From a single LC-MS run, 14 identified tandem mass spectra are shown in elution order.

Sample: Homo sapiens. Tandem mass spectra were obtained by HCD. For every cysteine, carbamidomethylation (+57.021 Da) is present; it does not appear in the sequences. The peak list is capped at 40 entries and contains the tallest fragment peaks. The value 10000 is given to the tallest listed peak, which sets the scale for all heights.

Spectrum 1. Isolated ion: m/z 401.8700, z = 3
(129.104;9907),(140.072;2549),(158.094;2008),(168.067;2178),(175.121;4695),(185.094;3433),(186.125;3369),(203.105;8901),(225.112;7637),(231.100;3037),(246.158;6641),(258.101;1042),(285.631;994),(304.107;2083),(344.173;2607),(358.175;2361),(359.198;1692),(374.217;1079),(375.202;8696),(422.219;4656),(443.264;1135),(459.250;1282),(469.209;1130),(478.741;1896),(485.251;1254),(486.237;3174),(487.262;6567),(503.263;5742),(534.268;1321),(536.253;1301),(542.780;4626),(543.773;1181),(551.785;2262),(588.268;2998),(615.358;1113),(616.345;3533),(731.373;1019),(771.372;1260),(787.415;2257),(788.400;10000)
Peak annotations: 175.121 [y1] | 246.158 [y2] | 375.202 [y3] | 503.263 [y4] | 616.345 [y5] | 731.373 [y6] | 788.400 [y7] | 487.262 [y9 2+] | 551.785 [y10 2+] | 231.100 [b2] | 588.268 [b6] | 158.094 [y1-NH3] | 358.175 [y3-NH3] | 485.251 [y4-H2O] | 486.237 [y4-NH3] | 771.372 [y7-NH3] | 542.780 [y10-H2O 2+] | 285.631 [b6-H2O 2+] | 203.105 [a2] | 186.125 [internal-GK]
Interpretation: TEGKGDIQQ(+0.98)AR
Probability correct: 0.90
Calculated monoisotopic mass: 1202.5891 Da
Precursor error: -0.8 ppm
Protein match: BAG family molecular chaperone regulator 5 (BAG5, Q9UL15)

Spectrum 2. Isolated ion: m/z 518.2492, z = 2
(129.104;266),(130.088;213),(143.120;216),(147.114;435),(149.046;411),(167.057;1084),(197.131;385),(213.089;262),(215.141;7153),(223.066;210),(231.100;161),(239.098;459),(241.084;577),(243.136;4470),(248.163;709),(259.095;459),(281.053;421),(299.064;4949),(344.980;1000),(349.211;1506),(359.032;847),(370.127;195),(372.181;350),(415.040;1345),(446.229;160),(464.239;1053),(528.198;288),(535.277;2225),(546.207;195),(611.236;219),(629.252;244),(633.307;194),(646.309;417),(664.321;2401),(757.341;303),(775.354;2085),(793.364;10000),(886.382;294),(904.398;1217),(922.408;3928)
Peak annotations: 147.114 [y1] | 248.163 [y2] | 349.211 [y3] | 464.239 [y4] | 535.277 [y5] | 664.321 [y6] | 793.364 [y7] | 922.408 [y8] | 243.136 [b2] | 372.181 [b3] | 129.104 [y1-H2O] | 130.088 [y1-NH3] | 446.229 [y4-H2O] | 646.309 [y6-H2O] | 775.354 [y7-H2O] | 904.398 [y8-H2O] | 215.141 [a2] | 231.100 [internal-EE-CO] | 241.084 [internal-EE-H2O] | 259.095 [internal-EE]
Interpretation: LEEEADTTK
Probability correct: 0.99
Calculated monoisotopic mass: 1034.4768 Da
Precursor error: +6.8 ppm
Protein match: BAG family molecular chaperone regulator 5 (BAG5, Q9UL15)

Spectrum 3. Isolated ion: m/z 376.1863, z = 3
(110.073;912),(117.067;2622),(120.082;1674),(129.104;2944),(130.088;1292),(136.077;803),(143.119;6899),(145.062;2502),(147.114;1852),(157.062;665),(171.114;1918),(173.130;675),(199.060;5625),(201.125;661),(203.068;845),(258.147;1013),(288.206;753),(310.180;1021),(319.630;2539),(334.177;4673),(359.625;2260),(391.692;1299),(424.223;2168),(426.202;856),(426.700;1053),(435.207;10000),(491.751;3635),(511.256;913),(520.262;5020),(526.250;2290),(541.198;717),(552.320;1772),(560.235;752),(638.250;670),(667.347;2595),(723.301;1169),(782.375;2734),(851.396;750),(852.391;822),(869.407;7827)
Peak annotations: 147.114 [y1] | 310.180 [y2] | 424.223 [y3] | 552.320 [y4] | 667.347 [y5] | 334.177 [y5 2+] | 782.375 [y6] | 391.692 [y6 2+] | 869.407 [y7] | 435.207 [y7 2+] | 491.751 [y8 2+] | 520.262 [y9 2+] | 145.062 [b2] | 258.147 [b3] | 129.104 [y1-H2O] | 130.088 [y1-NH3] | 851.396 [y7-H2O] | 426.202 [y7-H2O 2+] | 511.256 [y9-H2O 2+] | 117.067 [a2] | 143.119 [internal-GL-CO] | 171.114 [internal-GL] | 173.130 [internal-LS-CO] | 201.125 [internal-LS] | 203.068 [internal-SD] | 136.077 [immonium Y] | 852.391 [y7-H2O M+1]
Interpretation: SGLSDDKNYK
Probability correct: 0.99
Calculated monoisotopic mass: 1125.5302 Da
Precursor error: +6.1 ppm
Protein match: BAG family molecular chaperone regulator 5 (BAG5, Q9UL15)

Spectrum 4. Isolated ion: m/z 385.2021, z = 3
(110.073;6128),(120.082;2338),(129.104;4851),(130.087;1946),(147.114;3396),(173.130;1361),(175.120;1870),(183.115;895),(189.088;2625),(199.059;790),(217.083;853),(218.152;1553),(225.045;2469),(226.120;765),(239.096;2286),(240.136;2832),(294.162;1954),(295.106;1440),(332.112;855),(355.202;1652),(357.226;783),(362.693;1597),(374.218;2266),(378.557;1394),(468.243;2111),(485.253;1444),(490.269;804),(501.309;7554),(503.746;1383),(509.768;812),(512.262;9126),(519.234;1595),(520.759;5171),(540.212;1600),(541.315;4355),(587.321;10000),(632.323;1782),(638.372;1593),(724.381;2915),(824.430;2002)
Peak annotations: 147.114 [y1] | 218.152 [y2] | 501.309 [y5] | 638.372 [y6] | 355.202 [y7 2+] | 824.430 [y8] | 520.759 [y10 2+] | 129.104 [y1-H2O] | 130.087 [y1-NH3] | 468.243 [y9-H2O 2+] | 183.115 [b2-H2O] | 173.130 [a2] | 332.112 [internal-SED] | 110.073 [immonium H]
Interpretation: LSEDAHPSVAK
Probability correct: 0.99
Calculated monoisotopic mass: 1152.5775 Da
Precursor error: +6.0 ppm
Protein match: BAG family molecular chaperone regulator 5 (BAG5, Q9UL15)

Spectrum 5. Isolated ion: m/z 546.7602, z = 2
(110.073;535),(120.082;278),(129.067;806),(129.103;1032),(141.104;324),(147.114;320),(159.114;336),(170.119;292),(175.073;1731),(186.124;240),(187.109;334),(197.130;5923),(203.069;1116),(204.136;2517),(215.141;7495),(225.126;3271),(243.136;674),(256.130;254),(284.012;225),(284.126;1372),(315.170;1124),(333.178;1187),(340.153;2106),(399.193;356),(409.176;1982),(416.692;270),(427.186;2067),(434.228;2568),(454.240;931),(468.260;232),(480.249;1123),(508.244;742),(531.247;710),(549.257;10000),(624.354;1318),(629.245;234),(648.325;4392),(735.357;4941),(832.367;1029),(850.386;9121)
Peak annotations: 147.114 [y1] | 204.136 [y2] | 333.178 [y3] | 434.228 [y4] | 549.257 [y5] | 648.325 [y6] | 735.357 [y7] | 850.386 [y8] | 243.136 [b2] | 129.103 [y1-H2O] | 186.124 [y2-H2O] | 187.109 [y2-NH3] | 315.170 [y3-H2O] | 531.247 [y5-H2O] | 416.692 [y8-H2O 2+] | 225.126 [b2-H2O] | 340.153 [b3-H2O] | 427.186 [b4-H2O] | 215.141 [a2] | 175.073 [internal-DS-CO] | 203.069 [internal-DS]
Interpretation: EIDSVDTEGK
Probability correct: 0.99
Calculated monoisotopic mass: 1091.4982 Da
Precursor error: +6.9 ppm
Protein match: BAG family molecular chaperone regulator 5 (BAG5, Q9UL15)

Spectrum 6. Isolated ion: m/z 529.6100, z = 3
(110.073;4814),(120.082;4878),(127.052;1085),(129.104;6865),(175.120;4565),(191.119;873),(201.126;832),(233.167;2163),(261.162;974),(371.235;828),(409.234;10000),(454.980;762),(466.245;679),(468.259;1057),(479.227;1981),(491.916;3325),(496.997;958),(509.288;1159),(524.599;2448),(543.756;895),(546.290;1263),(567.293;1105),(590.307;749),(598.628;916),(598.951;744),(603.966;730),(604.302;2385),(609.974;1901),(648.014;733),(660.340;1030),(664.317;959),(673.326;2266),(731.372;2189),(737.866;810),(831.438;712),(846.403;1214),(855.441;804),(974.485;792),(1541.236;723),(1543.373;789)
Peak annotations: 175.120 [y1] | 409.234 [y3] | 546.290 [y4] | 660.340 [y5] | 731.372 [y6] | 846.403 [y7] | 673.326 [y11 2+] | 491.916 [y12 3+] | 371.235 [b3] | 479.227 [y8-NH3 2+] | 664.317 [y11-H2O 2+] | 110.073 [immonium H]
Interpretation: LKELEQN(+0.98)ANHPHR
Probability correct: 0.98
Calculated monoisotopic mass: 1585.7961 Da
Precursor error: +7.6 ppm
Protein match: BAG family molecular chaperone regulator 5 (BAG5, Q9UL15)

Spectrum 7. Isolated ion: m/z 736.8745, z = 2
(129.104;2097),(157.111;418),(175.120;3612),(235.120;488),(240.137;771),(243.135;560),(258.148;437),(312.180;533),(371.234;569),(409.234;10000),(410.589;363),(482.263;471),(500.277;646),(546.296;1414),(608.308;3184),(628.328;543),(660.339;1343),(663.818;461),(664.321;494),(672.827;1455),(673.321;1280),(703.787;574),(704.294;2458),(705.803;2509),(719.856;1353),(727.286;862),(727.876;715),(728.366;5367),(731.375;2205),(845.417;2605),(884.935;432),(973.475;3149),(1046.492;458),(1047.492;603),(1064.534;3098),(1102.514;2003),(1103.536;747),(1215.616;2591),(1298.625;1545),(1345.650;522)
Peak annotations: 175.120 [y1] | 312.180 [y2] | 409.234 [y3] | 546.296 [y4] | 660.339 [y5] | 731.375 [y6] | 845.417 [y7] | 973.475 [y8] | 1102.514 [y9] | 1215.616 [y10] | 608.308 [y10 2+] | 672.827 [y11 2+] | 258.148 [b2] | 371.234 [b3] | 500.277 [b4] | 628.328 [b5] | 1064.534 [b9] | 1298.625 [b11] | 157.111 [y1-H2O] | 663.818 [y11-H2O 2+] | 664.321 [y11-NH3 2+] | 240.137 [b2-H2O] | 482.263 [b4-H2O] | 1046.492 [b9-H2O] | 1047.492 [b9-NH3] | 727.876 [precursor-H2O 2+] | 728.366 [precursor-NH3 2+] | 235.120 [internal-HP] | 243.135 [internal-EL]
Interpretation: KELEQNANHPHR
Probability correct: 0.99
Calculated monoisotopic mass: 1471.7280 Da
Precursor error: +4.4 ppm
Protein match: BAG family molecular chaperone regulator 5 (BAG5, Q9UL15)

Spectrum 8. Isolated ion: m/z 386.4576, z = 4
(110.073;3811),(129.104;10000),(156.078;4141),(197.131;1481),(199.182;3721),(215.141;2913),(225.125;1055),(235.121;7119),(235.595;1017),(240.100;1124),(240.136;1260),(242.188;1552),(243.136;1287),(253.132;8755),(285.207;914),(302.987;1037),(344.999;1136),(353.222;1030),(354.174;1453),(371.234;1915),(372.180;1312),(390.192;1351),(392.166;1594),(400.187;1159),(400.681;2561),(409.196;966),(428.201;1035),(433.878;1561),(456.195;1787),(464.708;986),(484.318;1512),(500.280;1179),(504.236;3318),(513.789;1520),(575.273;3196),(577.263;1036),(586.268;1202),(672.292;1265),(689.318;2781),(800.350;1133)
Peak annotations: 156.078 [y1] | 253.132 [y2] | 390.192 [y3] | 504.236 [y4] | 575.273 [y5] | 689.318 [y6] | 409.196 [y7 2+] | 484.318 [b4] | 235.121 [y2-H2O] | 372.180 [y3-H2O] | 672.292 [y6-NH3] | 800.350 [y7-NH3] | 400.681 [y7-NH3 2+] | 464.708 [y8-H2O 2+] | 586.268 [y10-NH3 2+] | 199.182 [a2] | 215.141 [internal-EL-CO] | 225.125 [internal-EL-H2O] | 242.188 [internal-LK] | 243.136 [internal-EL] | 353.222 [internal-LKE-H2O] | 371.234 [internal-LKE] | 110.073 [immonium H]
Interpretation: LLKELEQNANHPH
Probability correct: 0.99
Calculated monoisotopic mass: 1541.7950 Da
Precursor error: +4.0 ppm
Protein match: BAG family molecular chaperone regulator 5 (BAG5, Q9UL15)

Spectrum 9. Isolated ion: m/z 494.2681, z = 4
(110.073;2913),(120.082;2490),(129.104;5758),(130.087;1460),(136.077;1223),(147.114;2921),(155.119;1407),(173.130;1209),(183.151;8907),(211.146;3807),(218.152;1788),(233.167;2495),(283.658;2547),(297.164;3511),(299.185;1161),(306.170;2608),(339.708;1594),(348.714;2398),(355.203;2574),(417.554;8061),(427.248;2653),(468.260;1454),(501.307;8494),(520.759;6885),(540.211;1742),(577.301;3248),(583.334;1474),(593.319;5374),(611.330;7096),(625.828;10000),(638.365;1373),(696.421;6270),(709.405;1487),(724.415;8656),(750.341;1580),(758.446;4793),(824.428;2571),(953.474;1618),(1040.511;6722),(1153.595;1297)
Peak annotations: 147.114 [y1] | 218.152 [y2] | 501.307 [y5] | 638.365 [y6] | 709.405 [y7] | 355.203 [y7 2+] | 824.428 [y8] | 953.474 [y9] | 1040.511 [y10] | 520.759 [y10 2+] | 1153.595 [y11] | 577.301 [y11 2+] | 625.828 [y12 2+] | 417.554 [y12 3+] | 129.104 [y1-H2O] | 130.087 [y1-NH3] | 183.151 [internal-LP-CO] | 211.146 [internal-LP] | 110.073 [immonium H]
Interpretation: (+42.01)-KKQPSLPLSEDAHPSVAK
Probability correct: 0.90
Calculated monoisotopic mass: 1973.0582 Da
Precursor error: -7.5 ppm
Protein match: BAG family molecular chaperone regulator 5 (BAG5, Q9UL15)

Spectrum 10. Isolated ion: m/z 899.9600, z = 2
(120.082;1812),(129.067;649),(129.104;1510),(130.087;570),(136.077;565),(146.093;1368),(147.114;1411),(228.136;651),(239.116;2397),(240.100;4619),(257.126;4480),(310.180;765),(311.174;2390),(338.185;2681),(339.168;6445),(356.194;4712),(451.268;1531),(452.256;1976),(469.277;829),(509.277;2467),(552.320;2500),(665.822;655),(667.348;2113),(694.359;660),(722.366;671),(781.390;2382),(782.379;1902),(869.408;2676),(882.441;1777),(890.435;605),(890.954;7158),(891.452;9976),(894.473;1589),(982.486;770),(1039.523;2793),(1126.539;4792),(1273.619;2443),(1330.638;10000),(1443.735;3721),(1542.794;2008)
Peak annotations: 147.114 [y1] | 310.180 [y2] | 552.320 [y4] | 667.348 [y5] | 782.379 [y6] | 869.408 [y7] | 982.486 [y8] | 1039.523 [y9] | 1126.539 [y10] | 1273.619 [y11] | 1330.638 [y12] | 665.822 [y12 2+] | 1443.735 [y13] | 722.366 [y13 2+] | 1542.794 [y14] | 257.126 [b2] | 356.194 [b3] | 469.277 [b4] | 129.104 [y1-H2O] | 130.087 [y1-NH3] | 239.116 [b2-H2O] | 240.100 [b2-NH3] | 338.185 [b3-H2O] | 339.168 [b3-NH3] | 451.268 [b4-H2O] | 452.256 [b4-NH3] | 509.277 [b5-NH3] | 890.954 [precursor-H2O 2+] | 891.452 [precursor-NH3 2+] | 228.136 [internal-QV] | 120.082 [immonium F] | 136.077 [immonium Y]
Interpretation: QQVIGFSGLSDDKNYK
Probability correct: 0.99
Calculated monoisotopic mass: 1797.8897 Da
Precursor error: +8.7 ppm
Protein match: BAG family molecular chaperone regulator 5 (BAG5, Q9UL15)

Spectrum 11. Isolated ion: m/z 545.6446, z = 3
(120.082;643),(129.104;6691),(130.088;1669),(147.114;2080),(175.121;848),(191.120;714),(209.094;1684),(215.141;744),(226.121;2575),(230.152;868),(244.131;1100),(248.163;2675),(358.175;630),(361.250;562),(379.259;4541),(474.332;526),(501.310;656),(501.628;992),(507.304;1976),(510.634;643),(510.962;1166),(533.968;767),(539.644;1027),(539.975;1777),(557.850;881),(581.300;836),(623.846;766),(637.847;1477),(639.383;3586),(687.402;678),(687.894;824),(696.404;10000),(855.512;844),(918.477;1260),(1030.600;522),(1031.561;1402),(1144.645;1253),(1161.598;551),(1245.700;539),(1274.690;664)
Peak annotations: 147.114 [y1] | 248.163 [y2] | 361.250 [y3] | 474.332 [y4] | 501.310 [y8 2+] | 557.850 [y9 2+] | 639.383 [y10 2+] | 696.404 [y11 2+] | 507.304 [y12 3+] | 244.131 [b2] | 358.175 [b3] | 1161.598 [b9] | 581.300 [b9 2+] | 1274.690 [b10] | 637.847 [b10 2+] | 129.104 [y1-H2O] | 130.088 [y1-NH3] | 230.152 [y2-H2O] | 687.402 [y11-H2O 2+] | 687.894 [y11-NH3 2+] | 226.121 [b2-H2O] | 539.644 [precursor-H2O 3+] | 539.975 [precursor-NH3 3+] | 215.141 [internal-LT]
Interpretation: DKNYIRLEELLTK
Probability correct: 0.99
Calculated monoisotopic mass: 1633.9039 Da
Precursor error: +4.9 ppm
Protein match: BAG family molecular chaperone regulator 5 (BAG5, Q9UL15)

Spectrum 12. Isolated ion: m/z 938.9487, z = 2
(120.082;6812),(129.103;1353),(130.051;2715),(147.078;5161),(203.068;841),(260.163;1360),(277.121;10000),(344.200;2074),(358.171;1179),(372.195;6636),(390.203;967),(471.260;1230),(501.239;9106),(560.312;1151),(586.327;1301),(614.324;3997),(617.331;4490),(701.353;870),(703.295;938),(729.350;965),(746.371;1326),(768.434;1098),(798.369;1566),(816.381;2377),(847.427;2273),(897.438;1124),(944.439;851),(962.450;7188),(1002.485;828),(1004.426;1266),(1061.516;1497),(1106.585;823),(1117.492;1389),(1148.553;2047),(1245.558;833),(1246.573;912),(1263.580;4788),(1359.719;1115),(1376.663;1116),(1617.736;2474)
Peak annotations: 147.078 [y1] | 260.163 [y2] | 560.312 [y5] | 617.331 [y6] | 746.371 [y7] | 847.427 [y8] | 962.450 [y9] | 1061.516 [y10] | 1148.553 [y11] | 1263.580 [y12] | 1376.663 [y13] | 372.195 [b3] | 501.239 [b4] | 614.324 [b5] | 729.350 [b6] | 816.381 [b7] | 1617.736 [b15] | 130.051 [y1-NH3] | 944.439 [y9-H2O] | 1245.558 [y12-H2O] | 798.369 [b7-H2O] | 897.438 [b8-H2O] | 344.200 [a3] | 586.327 [a5] | 701.353 [a6] | 203.068 [internal-DS] | 277.121 [internal-FE] | 390.203 [internal-LFE] | 120.082 [immonium F]
Interpretation: (-17.03)-QLFEIDSVDTEGKGDIQ
Probability correct: 0.99
Calculated monoisotopic mass: 1875.8738 Da
Precursor error: +4.8 ppm
Protein match: BAG family molecular chaperone regulator 5 (BAG5, Q9UL15)

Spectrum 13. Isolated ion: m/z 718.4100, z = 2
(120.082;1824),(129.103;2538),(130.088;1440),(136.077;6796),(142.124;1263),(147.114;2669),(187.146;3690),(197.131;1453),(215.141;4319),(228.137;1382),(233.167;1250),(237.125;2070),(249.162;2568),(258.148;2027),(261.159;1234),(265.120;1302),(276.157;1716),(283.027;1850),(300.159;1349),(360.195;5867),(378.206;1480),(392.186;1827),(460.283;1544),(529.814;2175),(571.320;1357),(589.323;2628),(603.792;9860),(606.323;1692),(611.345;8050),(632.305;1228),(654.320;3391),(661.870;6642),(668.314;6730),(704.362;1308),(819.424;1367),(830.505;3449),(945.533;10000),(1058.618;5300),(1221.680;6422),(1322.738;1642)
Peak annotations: 147.114 [y1] | 276.157 [y2] | 460.283 [y4] | 589.323 [y5] | 830.505 [y7] | 945.533 [y8] | 1058.618 [y9] | 529.814 [y9 2+] | 1221.680 [y10] | 611.345 [y10 2+] | 1322.738 [y11] | 661.870 [y11 2+] | 215.141 [b2] | 378.206 [b3] | 606.323 [b5] | 129.103 [y1-H2O] | 130.088 [y1-NH3] | 258.148 [y2-H2O] | 197.131 [b2-H2O] | 360.195 [b3-H2O] | 187.146 [a2] | 237.125 [internal-TY-CO] | 265.120 [internal-TY] | 392.186 [internal-YID] | 136.077 [immonium Y]
Interpretation: ITYIDLKEALEK
Probability correct: 0.99
Calculated monoisotopic mass: 1434.7970 Da
Precursor error: +5.9 ppm
Protein match: BAG family molecular chaperone regulator 5 (BAG5, Q9UL15)

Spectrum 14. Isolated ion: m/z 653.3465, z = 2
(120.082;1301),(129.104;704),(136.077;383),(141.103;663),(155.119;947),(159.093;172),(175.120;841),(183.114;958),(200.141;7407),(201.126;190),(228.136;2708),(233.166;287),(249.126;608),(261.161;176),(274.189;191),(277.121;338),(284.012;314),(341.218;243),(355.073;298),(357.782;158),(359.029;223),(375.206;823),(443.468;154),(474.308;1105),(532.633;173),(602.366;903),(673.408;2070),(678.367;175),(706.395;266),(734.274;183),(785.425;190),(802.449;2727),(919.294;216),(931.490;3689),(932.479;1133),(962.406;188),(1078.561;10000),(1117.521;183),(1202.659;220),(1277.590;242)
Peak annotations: 175.120 [y1] | 274.189 [y2] | 474.308 [y4] | 602.366 [y5] | 673.408 [y6] | 802.449 [y7] | 931.490 [y8] | 1078.561 [y9] | 228.136 [b2] | 375.206 [b3] | 785.425 [y7-NH3] | 200.141 [a2] | 183.114 [internal-SL-H2O] | 201.126 [internal-SL] | 233.166 [internal-IF-CO] | 249.126 [internal-FE-CO] | 261.161 [internal-IF] | 277.121 [internal-FE] | 120.082 [immonium F]
Interpretation: NIFEEAQSLVR
Probability correct: 0.99
Calculated monoisotopic mass: 1304.6725 Da
Precursor error: +4.6 ppm
Protein match: BAG family molecular chaperone regulator 5 (BAG5, Q9UL15)